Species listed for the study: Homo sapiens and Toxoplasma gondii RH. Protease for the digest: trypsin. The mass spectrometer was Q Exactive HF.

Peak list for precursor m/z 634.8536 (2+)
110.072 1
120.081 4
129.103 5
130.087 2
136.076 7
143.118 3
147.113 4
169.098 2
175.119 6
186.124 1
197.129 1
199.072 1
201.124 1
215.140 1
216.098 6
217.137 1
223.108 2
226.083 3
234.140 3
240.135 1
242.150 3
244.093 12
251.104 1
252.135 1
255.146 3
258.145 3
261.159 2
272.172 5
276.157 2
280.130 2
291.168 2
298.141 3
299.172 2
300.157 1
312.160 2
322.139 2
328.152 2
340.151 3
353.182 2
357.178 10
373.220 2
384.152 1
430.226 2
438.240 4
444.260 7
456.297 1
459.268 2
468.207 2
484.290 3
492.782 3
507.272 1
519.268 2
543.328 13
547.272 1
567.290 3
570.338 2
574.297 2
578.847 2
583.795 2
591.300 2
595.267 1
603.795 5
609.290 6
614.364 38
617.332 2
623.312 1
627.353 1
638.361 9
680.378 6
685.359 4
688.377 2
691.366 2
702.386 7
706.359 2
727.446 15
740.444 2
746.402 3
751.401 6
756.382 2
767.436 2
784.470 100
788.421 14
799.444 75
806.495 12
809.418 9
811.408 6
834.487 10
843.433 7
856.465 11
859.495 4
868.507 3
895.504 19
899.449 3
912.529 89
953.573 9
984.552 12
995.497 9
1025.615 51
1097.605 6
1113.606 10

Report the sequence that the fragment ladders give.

For the precursor at m/z 634.8536 in charge state 2+, the neutral mass is 1267.693 Da.

We read the y series from the C-terminus, starting from water plus a proton (19.018):
y1 175.119: +156.101 = R
y2 272.172: +97.053 = P
y3 373.220: +101.048 = T
y4 444.260: +71.040 = A
y5 543.328: +99.068 = V
y6 614.364: +71.036 = A
y7 727.446: +113.082 = L/I
y8 784.470: +57.024 = G
y9 912.529: +128.059 = Q
y10 1025.615: +113.086 = L/I
From the final y ion to the full peptide (MH+): 243.08 = possibly D + Q, or E + N, or G + W

b ions read from the N-terminal end; the starting point is a proton (1.007):
b2 244.093: +243.086 = possibly D + Q, or E + N, or G + W
b3 357.178: +113.085 = L/I

Combined: <gap 243.086>LQGLAVATPR. These steps give only the mass of each gap. Each L may be isoleucine.

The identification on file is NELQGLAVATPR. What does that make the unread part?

243.086 = NE (calculated 243.086)
The peptide's calculated mass is 1267.688 Da.

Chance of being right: 99%
Peak annotations:
y1	175.12
y2	272.17
y3	373.22
y4	444.26
y5	543.33
y6	614.36
y7	727.45
y8	784.47
y9	912.53
y10	1025.62
b2	244.09
b3	357.18
y2-NH3	255.15
y6-NH3 2+	299.17
y8-NH3	767.44
y9-NH3	895.50
b2-H2O	226.08
b3-NH3	340.15
b4-NH3	468.21
a2	216.10
internal LQ	242.15